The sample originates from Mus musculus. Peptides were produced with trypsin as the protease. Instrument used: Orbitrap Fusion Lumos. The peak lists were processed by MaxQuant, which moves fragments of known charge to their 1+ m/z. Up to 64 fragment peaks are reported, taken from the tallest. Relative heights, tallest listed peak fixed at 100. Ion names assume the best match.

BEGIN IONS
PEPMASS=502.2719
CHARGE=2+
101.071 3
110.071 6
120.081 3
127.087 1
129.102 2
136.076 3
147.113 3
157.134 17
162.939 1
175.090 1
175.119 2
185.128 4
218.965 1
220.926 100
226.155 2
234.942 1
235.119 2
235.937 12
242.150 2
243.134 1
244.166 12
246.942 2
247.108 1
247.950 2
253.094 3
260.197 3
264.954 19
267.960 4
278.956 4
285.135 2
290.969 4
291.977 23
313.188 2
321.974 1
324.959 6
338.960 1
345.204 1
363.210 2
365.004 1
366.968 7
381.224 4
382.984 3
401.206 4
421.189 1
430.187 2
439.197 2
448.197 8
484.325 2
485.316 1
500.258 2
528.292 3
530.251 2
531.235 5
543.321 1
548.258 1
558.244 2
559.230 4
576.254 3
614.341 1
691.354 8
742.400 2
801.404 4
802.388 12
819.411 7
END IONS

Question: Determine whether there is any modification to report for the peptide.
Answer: No reportable modification.

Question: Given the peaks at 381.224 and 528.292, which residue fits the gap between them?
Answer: Peak-to-peak difference 147.068; matches phenylalanine (F), residue mass 147.068.

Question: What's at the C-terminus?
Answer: It is lysine (K).

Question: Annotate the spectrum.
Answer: 147.113 -> y1 +K | 244.166 -> y2 +P | 381.224 -> y3 +H | 528.292 -> y4 +F | 691.354 -> y5 +Y | 819.411 -> y6 +Q | 185.128 -> b2 +AL | 313.188 -> b3 +Q | 129.102 -> y1-H2O | 226.155 -> y2-H2O | 802.388 -> y6-NH3 | 157.134 -> a2 | 439.197 -> int QYF | 448.197 -> int YFH | 576.254 -> int QYFH | 101.071 -> imm. Q | 110.071 -> imm. H | 120.081 -> imm. F | 136.076 -> imm. Y

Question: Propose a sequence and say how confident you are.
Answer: ALQYFHPK
Estimated probability: 99%

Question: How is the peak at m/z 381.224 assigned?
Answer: m/z 381.224: y3, the last 3 residues (HPK), charge 1+.